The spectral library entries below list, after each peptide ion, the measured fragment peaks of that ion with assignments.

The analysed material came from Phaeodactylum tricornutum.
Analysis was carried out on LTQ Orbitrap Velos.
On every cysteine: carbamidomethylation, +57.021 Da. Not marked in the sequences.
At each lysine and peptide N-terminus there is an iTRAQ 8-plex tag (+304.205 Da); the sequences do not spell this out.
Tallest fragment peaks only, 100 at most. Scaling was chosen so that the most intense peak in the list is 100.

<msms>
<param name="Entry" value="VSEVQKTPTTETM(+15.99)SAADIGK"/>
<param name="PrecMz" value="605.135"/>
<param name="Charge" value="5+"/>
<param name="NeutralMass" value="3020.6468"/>
<peak_list>
  <p mz="101.070" intensity="7" annotation="Imm-Q"/>
  <p mz="102.055" intensity="6" annotation="Imm-E"/>
  <p mz="110.071" intensity="20"/>
  <p mz="129.102" intensity="7"/>
  <p mz="136.076" intensity="10"/>
  <p mz="141.093" intensity="12"/>
  <p mz="143.099" intensity="8"/>
  <p mz="143.109" intensity="7"/>
  <p mz="145.100" intensity="13"/>
  <p mz="147.110" intensity="8"/>
  <p mz="153.106" intensity="7"/>
  <p mz="157.097" intensity="7"/>
  <p mz="158.082" intensity="6"/>
  <p mz="159.104" intensity="10"/>
  <p mz="161.111" intensity="13"/>
  <p mz="163.110" intensity="6"/>
  <p mz="175.118" intensity="5"/>
  <p mz="201.123" intensity="10"/>
  <p mz="201.183" intensity="29"/>
  <p mz="203.184" intensity="17"/>
  <p mz="205.190" intensity="8"/>
  <p mz="219.194" intensity="36"/>
  <p mz="221.194" intensity="26"/>
  <p mz="223.200" intensity="9"/>
  <p mz="228.135" intensity="6"/>
  <p mz="273.618" intensity="6"/>
  <p mz="305.215" intensity="21" annotation="intact tag"/>
  <p mz="359.711" intensity="8"/>
  <p mz="360.216" intensity="12" annotation="y4-NH3^2+"/>
  <p mz="374.226" intensity="7"/>
  <p mz="404.278" intensity="17" annotation="b1"/>
  <p mz="427.265" intensity="9"/>
  <p mz="440.743" intensity="8"/>
  <p mz="451.315" intensity="55" annotation="y1"/>
  <p mz="491.309" intensity="8" annotation="b2"/>
  <p mz="507.339" intensity="8"/>
  <p mz="508.336" intensity="100" annotation="y2"/>
  <p mz="547.339" intensity="9"/>
  <p mz="552.326" intensity="5"/>
  <p mz="560.107" intensity="6"/>
  <p mz="561.363" intensity="9"/>
  <p mz="562.344" intensity="8"/>
  <p mz="580.359" intensity="17"/>
  <p mz="589.104" intensity="6"/>
  <p mz="589.356" intensity="6"/>
  <p mz="594.849" intensity="8"/>
  <p mz="598.681" intensity="11"/>
  <p mz="600.142" intensity="8"/>
  <p mz="600.344" intensity="8"/>
  <p mz="602.605" intensity="5"/>
  <p mz="609.592" intensity="12"/>
  <p mz="620.353" intensity="56" annotation="b3"/>
  <p mz="621.421" intensity="19" annotation="y3"/>
  <p mz="631.361" intensity="6"/>
  <p mz="636.377" intensity="8"/>
  <p mz="640.393" intensity="48" annotation="b6^2+"/>
  <p mz="656.892" intensity="8"/>
  <p mz="669.403" intensity="8"/>
  <p mz="676.911" intensity="7"/>
  <p mz="678.382" intensity="29"/>
  <p mz="678.632" intensity="30"/>
  <p mz="681.909" intensity="11" annotation="b7-H2O^2+"/>
  <p mz="687.544" intensity="6"/>
  <p mz="690.414" intensity="13"/>
  <p mz="690.918" intensity="44" annotation="b7^2+"/>
  <p mz="699.380" intensity="11"/>
  <p mz="699.630" intensity="9"/>
  <p mz="699.889" intensity="12"/>
  <p mz="703.377" intensity="7"/>
  <p mz="711.742" intensity="12"/>
  <p mz="712.077" intensity="25"/>
  <p mz="713.398" intensity="9"/>
  <p mz="714.412" intensity="8"/>
  <p mz="717.910" intensity="6"/>
  <p mz="718.415" intensity="10"/>
  <p mz="719.425" intensity="16" annotation="b4"/>
  <p mz="736.447" intensity="17" annotation="y4"/>
  <p mz="766.768" intensity="9"/>
  <p mz="789.968" intensity="7" annotation="b9^2+"/>
  <p mz="802.763" intensity="8"/>
  <p mz="807.484" intensity="14" annotation="y5"/>
  <p mz="810.083" intensity="12"/>
  <p mz="810.426" intensity="27"/>
  <p mz="821.418" intensity="16" annotation="y13^2+"/>
  <p mz="840.476" intensity="6" annotation="b10^2+"/>
  <p mz="864.511" intensity="7"/>
  <p mz="882.169" intensity="7"/>
  <p mz="896.006" intensity="9" annotation="b11-H2O^2+"/>
  <p mz="896.833" intensity="6"/>
  <p mz="905.015" intensity="16" annotation="b11^2+"/>
  <p mz="946.538" intensity="9" annotation="b12-H2O^2+"/>
  <p mz="965.536" intensity="5" annotation="y7"/>
  <p mz="1003.411" intensity="5"/>
  <p mz="1112.581" intensity="5" annotation="y8"/>
  <p mz="1182.632" intensity="5"/>
  <p mz="1539.663" intensity="6"/>
  <p mz="1570.338" intensity="5"/>
  <p mz="1817.610" intensity="11"/>
  <p mz="1860.050" intensity="9"/>
  <p mz="1942.211" intensity="5"/>
</peak_list>
</msms>
Confidence: 99%

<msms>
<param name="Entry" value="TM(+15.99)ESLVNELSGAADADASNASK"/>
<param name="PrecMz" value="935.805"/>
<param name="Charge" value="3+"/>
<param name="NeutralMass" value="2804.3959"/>
<peak_list>
  <p mz="102.055" intensity="6" annotation="Imm-E"/>
  <p mz="102.960" intensity="3"/>
  <p mz="143.100" intensity="5"/>
  <p mz="145.109" intensity="6"/>
  <p mz="162.274" intensity="3"/>
  <p mz="187.072" intensity="5" annotation="internal AD"/>
  <p mz="201.183" intensity="18"/>
  <p mz="214.119" intensity="6" annotation="internal VN"/>
  <p mz="216.098" intensity="10" annotation="internal SGA"/>
  <p mz="219.194" intensity="18"/>
  <p mz="221.195" intensity="6"/>
  <p mz="226.082" intensity="10" annotation="internal NE-H2O"/>
  <p mz="244.093" intensity="26" annotation="internal NE"/>
  <p mz="258.108" intensity="5" annotation="internal AAD"/>
  <p mz="273.617" intensity="4"/>
  <p mz="302.097" intensity="4" annotation="internal DAD"/>
  <p mz="315.130" intensity="4" annotation="internal GAAD"/>
  <p mz="329.182" intensity="5" annotation="internal LSGA"/>
  <p mz="343.161" intensity="8" annotation="internal VNE"/>
  <p mz="355.123" intensity="4"/>
  <p mz="373.135" intensity="6" annotation="internal ADAD"/>
  <p mz="376.183" intensity="10"/>
  <p mz="384.151" intensity="5"/>
  <p mz="401.297" intensity="4"/>
  <p mz="401.964" intensity="4"/>
  <p mz="402.165" intensity="7"/>
  <p mz="406.257" intensity="4" annotation="b1"/>
  <p mz="426.198" intensity="6"/>
  <p mz="432.723" intensity="14"/>
  <p mz="451.315" intensity="20" annotation="y1"/>
  <p mz="457.788" intensity="3"/>
  <p mz="491.263" intensity="26"/>
  <p mz="523.661" intensity="4"/>
  <p mz="538.348" intensity="41" annotation="y2"/>
  <p mz="548.285" intensity="10"/>
  <p mz="553.295" intensity="6" annotation="b2"/>
  <p mz="580.805" intensity="6"/>
  <p mz="588.231" intensity="5"/>
  <p mz="609.385" intensity="23" annotation="y3"/>
  <p mz="612.308" intensity="5"/>
  <p mz="612.806" intensity="100"/>
  <p mz="620.986" intensity="3"/>
  <p mz="623.631" intensity="4"/>
  <p mz="636.273" intensity="4"/>
  <p mz="653.418" intensity="4"/>
  <p mz="669.344" intensity="8"/>
  <p mz="682.337" intensity="10" annotation="b3"/>
  <p mz="698.269" intensity="4"/>
  <p mz="703.858" intensity="6"/>
  <p mz="723.428" intensity="27" annotation="y4"/>
  <p mz="732.367" intensity="7"/>
  <p mz="741.121" intensity="4"/>
  <p mz="749.953" intensity="4"/>
  <p mz="754.440" intensity="3"/>
  <p mz="769.367" intensity="17" annotation="b4"/>
  <p mz="779.091" intensity="4"/>
  <p mz="787.330" intensity="3"/>
  <p mz="810.461" intensity="40" annotation="y5"/>
  <p mz="854.457" intensity="9" annotation="a5"/>
  <p mz="863.497" intensity="4"/>
  <p mz="881.499" intensity="29" annotation="y6"/>
  <p mz="882.450" intensity="52" annotation="b5"/>
  <p mz="917.522" intensity="9" annotation="b6-CH4SO"/>
  <p mz="926.351" intensity="3"/>
  <p mz="955.568" intensity="4"/>
  <p mz="979.498" intensity="5" annotation="y7-NH3"/>
  <p mz="981.521" intensity="77" annotation="b6"/>
  <p mz="996.525" intensity="26" annotation="y7"/>
  <p mz="1031.558" intensity="4" annotation="b7-CH4SO"/>
  <p mz="1067.562" intensity="21" annotation="y8"/>
  <p mz="1068.544" intensity="6"/>
  <p mz="1094.553" intensity="5"/>
  <p mz="1095.561" intensity="19" annotation="b7"/>
  <p mz="1142.243" intensity="3"/>
  <p mz="1146.397" intensity="4"/>
  <p mz="1160.607" intensity="9" annotation="b8-CH4SO"/>
  <p mz="1182.588" intensity="27" annotation="y9"/>
  <p mz="1219.365" intensity="4"/>
  <p mz="1223.607" intensity="4"/>
  <p mz="1224.604" intensity="39" annotation="b8"/>
  <p mz="1253.625" intensity="22" annotation="y10"/>
  <p mz="1257.270" intensity="3"/>
  <p mz="1273.707" intensity="5" annotation="b9-CH4SO"/>
  <p mz="1324.654" intensity="5" annotation="y11"/>
  <p mz="1337.686" intensity="22" annotation="b9"/>
  <p mz="1381.680" intensity="15" annotation="y12"/>
  <p mz="1382.719" intensity="5"/>
  <p mz="1394.590" intensity="3"/>
  <p mz="1424.719" intensity="8" annotation="b10"/>
  <p mz="1449.871" intensity="3"/>
  <p mz="1450.706" intensity="4" annotation="y13-H2O"/>
  <p mz="1468.719" intensity="14" annotation="y13"/>
  <p mz="1481.746" intensity="4" annotation="b11"/>
  <p mz="1552.799" intensity="6"/>
  <p mz="1688.915" intensity="3"/>
  <p mz="1743.663" intensity="4"/>
  <p mz="1819.253" intensity="5"/>
  <p mz="1859.812" intensity="7"/>
  <p mz="1935.407" intensity="5"/>
  <p mz="1935.651" intensity="4"/>
</peak_list>
</msms>
Confidence: 99%

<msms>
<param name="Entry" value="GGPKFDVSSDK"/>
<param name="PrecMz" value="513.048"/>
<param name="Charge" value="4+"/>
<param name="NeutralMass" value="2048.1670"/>
<peak_list>
  <p mz="110.071" intensity="8"/>
  <p mz="129.066" intensity="2"/>
  <p mz="129.102" intensity="2"/>
  <p mz="136.076" intensity="2"/>
  <p mz="139.087" intensity="2"/>
  <p mz="141.094" intensity="3"/>
  <p mz="143.100" intensity="5"/>
  <p mz="143.109" intensity="4"/>
  <p mz="145.101" intensity="6"/>
  <p mz="145.109" intensity="8"/>
  <p mz="147.077" intensity="4" annotation="internal SS-CO"/>
  <p mz="147.110" intensity="3"/>
  <p mz="153.106" intensity="5"/>
  <p mz="153.111" intensity="7"/>
  <p mz="157.061" intensity="5" annotation="internal SS-H2O"/>
  <p mz="157.097" intensity="4"/>
  <p mz="158.081" intensity="3"/>
  <p mz="159.104" intensity="4"/>
  <p mz="161.111" intensity="6"/>
  <p mz="162.095" intensity="2"/>
  <p mz="163.098" intensity="3"/>
  <p mz="163.111" intensity="4"/>
  <p mz="175.072" intensity="4" annotation="internal SS"/>
  <p mz="187.108" intensity="8" annotation="internal VS"/>
  <p mz="201.183" intensity="22"/>
  <p mz="203.066" intensity="3" annotation="internal SD"/>
  <p mz="203.184" intensity="6"/>
  <p mz="205.191" intensity="2"/>
  <p mz="219.194" intensity="24"/>
  <p mz="221.194" intensity="9"/>
  <p mz="223.201" intensity="2"/>
  <p mz="226.164" intensity="2" annotation="y1^2+"/>
  <p mz="263.103" intensity="9" annotation="internal FD"/>
  <p mz="272.087" intensity="2"/>
  <p mz="274.687" intensity="2"/>
  <p mz="305.215" intensity="9" annotation="intact tag"/>
  <p mz="312.560" intensity="2"/>
  <p mz="316.874" intensity="4"/>
  <p mz="327.193" intensity="3" annotation="y3^2+"/>
  <p mz="328.917" intensity="2"/>
  <p mz="348.159" intensity="2"/>
  <p mz="352.696" intensity="2"/>
  <p mz="362.234" intensity="6" annotation="b1"/>
  <p mz="365.898" intensity="2"/>
  <p mz="367.752" intensity="2"/>
  <p mz="388.281" intensity="3"/>
  <p mz="389.228" intensity="2"/>
  <p mz="391.259" intensity="2" annotation="a2"/>
  <p mz="396.730" intensity="8"/>
  <p mz="398.563" intensity="3"/>
  <p mz="404.574" intensity="2"/>
  <p mz="419.255" intensity="23" annotation="b2"/>
  <p mz="425.240" intensity="2"/>
  <p mz="439.013" intensity="2"/>
  <p mz="451.317" intensity="37" annotation="y1"/>
  <p mz="453.754" intensity="3"/>
  <p mz="460.810" intensity="7"/>
  <p mz="461.301" intensity="4"/>
  <p mz="466.271" intensity="2"/>
  <p mz="471.007" intensity="2"/>
  <p mz="471.273" intensity="2"/>
  <p mz="474.305" intensity="8"/>
  <p mz="474.806" intensity="91" annotation="b4^2+"/>
  <p mz="496.764" intensity="3"/>
  <p mz="528.809" intensity="4"/>
  <p mz="533.333" intensity="14"/>
  <p mz="534.344" intensity="6"/>
  <p mz="548.341" intensity="15" annotation="b5^2+"/>
  <p mz="566.344" intensity="26" annotation="y2"/>
  <p mz="569.862" intensity="2"/>
  <p mz="578.313" intensity="2"/>
  <p mz="583.340" intensity="3"/>
  <p mz="597.337" intensity="4" annotation="b6-NH3^2+"/>
  <p mz="605.354" intensity="13"/>
  <p mz="605.854" intensity="100" annotation="b6^2+"/>
  <p mz="614.382" intensity="2"/>
  <p mz="630.374" intensity="3"/>
  <p mz="641.388" intensity="5"/>
  <p mz="644.400" intensity="4"/>
  <p mz="653.376" intensity="24" annotation="y3"/>
  <p mz="655.389" intensity="11" annotation="b7^2+"/>
  <p mz="689.902" intensity="6" annotation="b8-H2O^2+"/>
  <p mz="695.403" intensity="3" annotation="internal KFD"/>
  <p mz="698.906" intensity="4" annotation="b8^2+"/>
  <p mz="704.387" intensity="7"/>
  <p mz="722.399" intensity="4" annotation="y4-H2O"/>
  <p mz="740.408" intensity="29" annotation="y4"/>
  <p mz="792.454" intensity="2" annotation="internal PKFD"/>
  <p mz="839.478" intensity="3" annotation="y5"/>
  <p mz="906.499" intensity="11"/>
  <p mz="954.508" intensity="2" annotation="y6"/>
  <p mz="992.518" intensity="3"/>
  <p mz="1005.579" intensity="2"/>
  <p mz="1064.569" intensity="2"/>
  <p mz="1066.607" intensity="2"/>
  <p mz="1068.589" intensity="2"/>
  <p mz="1220.024" intensity="2"/>
  <p mz="1258.440" intensity="2"/>
  <p mz="1817.593" intensity="5"/>
  <p mz="1920.305" intensity="2"/>
</peak_list>
</msms>
Confidence: 99%

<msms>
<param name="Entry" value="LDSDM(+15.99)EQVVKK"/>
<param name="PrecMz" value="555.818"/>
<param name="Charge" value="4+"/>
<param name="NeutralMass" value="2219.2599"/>
<peak_list>
  <p mz="101.071" intensity="7" annotation="Imm-Q"/>
  <p mz="102.055" intensity="15" annotation="Imm-E"/>
  <p mz="110.071" intensity="11"/>
  <p mz="129.065" intensity="6"/>
  <p mz="136.076" intensity="9"/>
  <p mz="141.093" intensity="18"/>
  <p mz="141.102" intensity="6"/>
  <p mz="143.100" intensity="8"/>
  <p mz="143.109" intensity="7"/>
  <p mz="145.100" intensity="11"/>
  <p mz="145.109" intensity="12"/>
  <p mz="147.110" intensity="13"/>
  <p mz="153.110" intensity="9"/>
  <p mz="157.097" intensity="12"/>
  <p mz="158.081" intensity="16"/>
  <p mz="159.104" intensity="13"/>
  <p mz="161.111" intensity="18"/>
  <p mz="162.095" intensity="6"/>
  <p mz="163.098" intensity="19"/>
  <p mz="163.111" intensity="10"/>
  <p mz="175.119" intensity="10"/>
  <p mz="201.183" intensity="43"/>
  <p mz="203.184" intensity="34"/>
  <p mz="219.194" intensity="48"/>
  <p mz="221.194" intensity="29"/>
  <p mz="223.200" intensity="5"/>
  <p mz="240.097" intensity="8"/>
  <p mz="259.093" intensity="10"/>
  <p mz="263.069" intensity="6"/>
  <p mz="267.162" intensity="8"/>
  <p mz="273.618" intensity="8"/>
  <p mz="277.085" intensity="7"/>
  <p mz="282.126" intensity="5"/>
  <p mz="300.082" intensity="6"/>
  <p mz="305.205" intensity="11"/>
  <p mz="305.215" intensity="15" annotation="intact tag"/>
  <p mz="322.546" intensity="6"/>
  <p mz="323.217" intensity="5"/>
  <p mz="354.711" intensity="9"/>
  <p mz="388.284" intensity="6"/>
  <p mz="397.938" intensity="6"/>
  <p mz="418.294" intensity="37" annotation="b1"/>
  <p mz="432.707" intensity="8"/>
  <p mz="441.711" intensity="9"/>
  <p mz="441.809" intensity="8"/>
  <p mz="442.309" intensity="67" annotation="y2^2+"/>
  <p mz="451.315" intensity="46" annotation="y1"/>
  <p mz="460.236" intensity="6"/>
  <p mz="461.299" intensity="13"/>
  <p mz="465.123" intensity="7" annotation="internal DSDM(+15.99)"/>
  <p mz="470.239" intensity="6"/>
  <p mz="473.743" intensity="7"/>
  <p mz="474.234" intensity="11"/>
  <p mz="478.280" intensity="6"/>
  <p mz="482.747" intensity="12"/>
  <p mz="491.344" intensity="16"/>
  <p mz="491.843" intensity="100" annotation="y3^2+"/>
  <p mz="506.234" intensity="6"/>
  <p mz="508.336" intensity="12"/>
  <p mz="512.318" intensity="11"/>
  <p mz="514.746" intensity="10"/>
  <p mz="531.066" intensity="13"/>
  <p mz="531.307" intensity="10"/>
  <p mz="532.371" intensity="5"/>
  <p mz="533.319" intensity="37" annotation="b2"/>
  <p mz="535.315" intensity="11"/>
  <p mz="535.564" intensity="29"/>
  <p mz="535.814" intensity="11"/>
  <p mz="538.260" intensity="25"/>
  <p mz="538.286" intensity="18"/>
  <p mz="539.332" intensity="5"/>
  <p mz="539.820" intensity="17" annotation="precursor-CH4SO^4+"/>
  <p mz="540.069" intensity="19" annotation="precursor-CH4SO^4+ iso1"/>
  <p mz="540.871" intensity="8"/>
  <p mz="541.378" intensity="67" annotation="y4^2+"/>
  <p mz="579.412" intensity="6"/>
  <p mz="596.401" intensity="6"/>
  <p mz="596.892" intensity="21" annotation="y5-NH3^2+"/>
  <p mz="605.410" intensity="23" annotation="y5^2+"/>
  <p mz="618.396" intensity="6"/>
  <p mz="620.355" intensity="8" annotation="b3"/>
  <p mz="652.410" intensity="13"/>
  <p mz="660.923" intensity="14" annotation="y6-H2O^2+"/>
  <p mz="669.929" intensity="19" annotation="y6^2+"/>
  <p mz="678.477" intensity="13"/>
  <p mz="691.395" intensity="7"/>
  <p mz="695.841" intensity="7"/>
  <p mz="708.408" intensity="5"/>
  <p mz="717.361" intensity="9" annotation="b4-H2O"/>
  <p mz="735.380" intensity="84" annotation="b4"/>
  <p mz="777.550" intensity="10"/>
  <p mz="882.414" intensity="30" annotation="b5"/>
  <p mz="883.406" intensity="8" annotation="b5 iso1"/>
  <p mz="947.458" intensity="11" annotation="b6-CH4SO"/>
  <p mz="1011.463" intensity="16" annotation="b6"/>
  <p mz="1139.517" intensity="17" annotation="b7"/>
  <p mz="1140.504" intensity="7" annotation="b7 iso1"/>
  <p mz="1817.708" intensity="10"/>
  <p mz="1859.991" intensity="10"/>
  <p mz="1962.537" intensity="7"/>
</peak_list>
</msms>
Confidence: 99%